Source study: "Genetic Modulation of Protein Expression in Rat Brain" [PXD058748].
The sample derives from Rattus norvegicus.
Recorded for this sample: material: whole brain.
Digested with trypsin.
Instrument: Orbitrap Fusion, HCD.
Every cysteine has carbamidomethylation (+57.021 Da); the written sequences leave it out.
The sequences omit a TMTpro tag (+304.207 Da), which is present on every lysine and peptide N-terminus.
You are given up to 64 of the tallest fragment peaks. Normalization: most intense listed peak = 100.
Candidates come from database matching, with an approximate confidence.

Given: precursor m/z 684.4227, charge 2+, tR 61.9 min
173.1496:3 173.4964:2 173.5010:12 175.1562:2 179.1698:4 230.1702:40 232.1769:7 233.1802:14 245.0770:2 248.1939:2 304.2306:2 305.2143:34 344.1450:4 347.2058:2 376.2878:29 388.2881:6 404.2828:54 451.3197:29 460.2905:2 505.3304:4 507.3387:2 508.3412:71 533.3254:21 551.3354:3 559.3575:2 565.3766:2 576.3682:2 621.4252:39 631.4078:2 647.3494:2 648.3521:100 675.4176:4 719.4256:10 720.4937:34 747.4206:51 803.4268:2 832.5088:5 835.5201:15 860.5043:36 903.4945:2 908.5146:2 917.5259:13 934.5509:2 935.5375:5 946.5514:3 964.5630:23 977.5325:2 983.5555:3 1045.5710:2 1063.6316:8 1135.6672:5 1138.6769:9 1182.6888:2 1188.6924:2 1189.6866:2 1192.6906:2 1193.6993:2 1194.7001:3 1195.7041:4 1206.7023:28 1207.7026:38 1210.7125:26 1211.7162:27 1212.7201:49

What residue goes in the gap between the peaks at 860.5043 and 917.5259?
Peak-to-peak difference 57.0216; matches glycine (G), residue mass 57.0215.

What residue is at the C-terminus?
The residue is lysine (K).

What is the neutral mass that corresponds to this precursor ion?
1366.831 Da, obtained as 2 × (m/z − 1.00728).

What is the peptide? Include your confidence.
- VEDVLGK | almost certain, 99%

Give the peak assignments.
mz,ion
245.0770,ED internal
305.2143,intact tag
344.1450,EDV internal
376.2878,a1
404.2828,b1
451.3197,y1
505.3304,a2
508.3412,y2
533.3254,b2
621.4252,y3
648.3521,b3
675.4176,precursor-H2O(2+)
719.4256,a4
720.4937,y4
747.4206,b4
832.5088,a5
835.5201,y5
860.5043,b5
917.5259,b6
946.5514,y6-H2O
964.5630,y6